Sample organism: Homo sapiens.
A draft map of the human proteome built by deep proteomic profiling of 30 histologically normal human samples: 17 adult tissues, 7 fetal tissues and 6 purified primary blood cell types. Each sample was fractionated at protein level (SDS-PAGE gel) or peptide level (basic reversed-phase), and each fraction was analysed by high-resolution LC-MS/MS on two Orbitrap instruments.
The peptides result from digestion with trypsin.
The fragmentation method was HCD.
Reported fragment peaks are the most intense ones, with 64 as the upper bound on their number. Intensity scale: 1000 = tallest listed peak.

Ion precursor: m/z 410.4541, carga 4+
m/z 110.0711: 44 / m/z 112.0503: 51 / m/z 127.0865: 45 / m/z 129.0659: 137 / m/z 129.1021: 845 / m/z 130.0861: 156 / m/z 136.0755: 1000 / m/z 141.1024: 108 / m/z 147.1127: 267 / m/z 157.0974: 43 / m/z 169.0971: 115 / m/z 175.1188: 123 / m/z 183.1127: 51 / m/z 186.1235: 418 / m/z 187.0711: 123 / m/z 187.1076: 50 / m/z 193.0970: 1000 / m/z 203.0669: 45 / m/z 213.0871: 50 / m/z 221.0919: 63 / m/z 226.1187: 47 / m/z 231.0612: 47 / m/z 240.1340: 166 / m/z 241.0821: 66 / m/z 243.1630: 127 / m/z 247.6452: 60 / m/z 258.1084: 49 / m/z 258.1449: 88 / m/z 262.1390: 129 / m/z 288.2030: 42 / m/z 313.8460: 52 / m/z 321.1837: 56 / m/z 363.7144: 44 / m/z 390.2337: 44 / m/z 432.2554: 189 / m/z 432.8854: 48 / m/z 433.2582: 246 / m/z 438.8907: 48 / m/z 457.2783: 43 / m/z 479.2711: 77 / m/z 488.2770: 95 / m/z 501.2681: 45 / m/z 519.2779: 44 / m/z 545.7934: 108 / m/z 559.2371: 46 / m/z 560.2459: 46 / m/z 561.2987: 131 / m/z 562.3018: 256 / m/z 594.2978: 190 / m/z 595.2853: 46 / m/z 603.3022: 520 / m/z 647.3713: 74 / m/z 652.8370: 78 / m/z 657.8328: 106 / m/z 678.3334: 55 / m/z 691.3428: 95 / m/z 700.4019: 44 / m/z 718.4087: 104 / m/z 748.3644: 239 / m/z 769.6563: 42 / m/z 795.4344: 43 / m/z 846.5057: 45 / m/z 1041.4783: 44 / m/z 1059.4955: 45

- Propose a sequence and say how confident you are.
  - GYNVN[Deamidated]DEKAKEKDK | 0.98

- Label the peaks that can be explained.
  129.1021 [y1-H2O], 130.0861 [y1-NH3], 136.0755 [immonium Y], 147.1127 [y1], 187.1076 [y3-NH3++], 193.0970 [a2], 203.0669 [internal N[Deamidated]D-CO], 221.0919 [b2], 231.0612 [internal N[Deamidated]D], 240.1340 [internal EK-H2O], 258.1449 [internal EK], 262.1390 [y2], 390.2337 [y3], 457.2783 [internal EKAK], 479.2711 [y8-H2O++], 488.2770 [y8++], 501.2681 [y4-H2O], 519.2779 [y4], 545.7934 [y9++], 594.2978 [y10-H2O++], 603.3022 [y10++], 647.3713 [y5], 652.8370 [y11++], 700.4019 [y6-H2O], 718.4087 [y6], 846.5057 [y7]